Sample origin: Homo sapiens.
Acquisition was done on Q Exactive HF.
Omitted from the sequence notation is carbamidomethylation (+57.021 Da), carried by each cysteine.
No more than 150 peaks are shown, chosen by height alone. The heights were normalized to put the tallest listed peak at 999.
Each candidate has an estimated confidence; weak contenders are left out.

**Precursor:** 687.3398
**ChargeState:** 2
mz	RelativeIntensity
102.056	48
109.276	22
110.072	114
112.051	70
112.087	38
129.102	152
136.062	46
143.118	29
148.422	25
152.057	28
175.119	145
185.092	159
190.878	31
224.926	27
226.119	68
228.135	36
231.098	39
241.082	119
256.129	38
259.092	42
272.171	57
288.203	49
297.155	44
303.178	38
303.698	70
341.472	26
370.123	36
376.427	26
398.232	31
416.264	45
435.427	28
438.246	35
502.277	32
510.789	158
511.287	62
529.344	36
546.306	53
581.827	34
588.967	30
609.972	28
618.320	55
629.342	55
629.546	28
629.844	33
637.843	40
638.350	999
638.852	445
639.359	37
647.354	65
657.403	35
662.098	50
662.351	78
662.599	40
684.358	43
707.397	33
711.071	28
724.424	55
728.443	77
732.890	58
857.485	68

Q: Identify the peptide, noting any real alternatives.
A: [+42.0106]-AAAPQAPGRGS[+79.9663]LR
ID confidence: 99%
Other candidates: none found

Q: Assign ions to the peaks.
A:
| m/z | ion |
|---|---|
| 112.087 | imm(R-NH3) |
| 175.119 | y(1) |
| 185.092 | b(2) |
| 226.119 | int. PQ |
| 228.135 | a(3) |
| 256.129 | b(3) |
| 288.203 | y(2) |
| 297.155 | int. APQ |
| 398.232 | y(8)-H3PO4 2+ |
| 510.789 | y(10)-H3PO4 2+ |
| 511.287 | y(10)-H3PO4 2+ 13C |
| 546.306 | y(11)-H3PO4 2+ |
| 581.827 | y(12)-H3PO4 2+ |
| 638.350 | precursor-H3PO4 2+ |
| 638.852 | precursor-H3PO4 2+ 13C |
| 639.359 | precursor-H3PO4 2+ 13C2 |
| 724.424 | y(7)-H3PO4 |

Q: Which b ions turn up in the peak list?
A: b2 and b3.

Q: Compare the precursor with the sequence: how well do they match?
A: Error +2.8 ppm vs. calculated m/z 687.3379.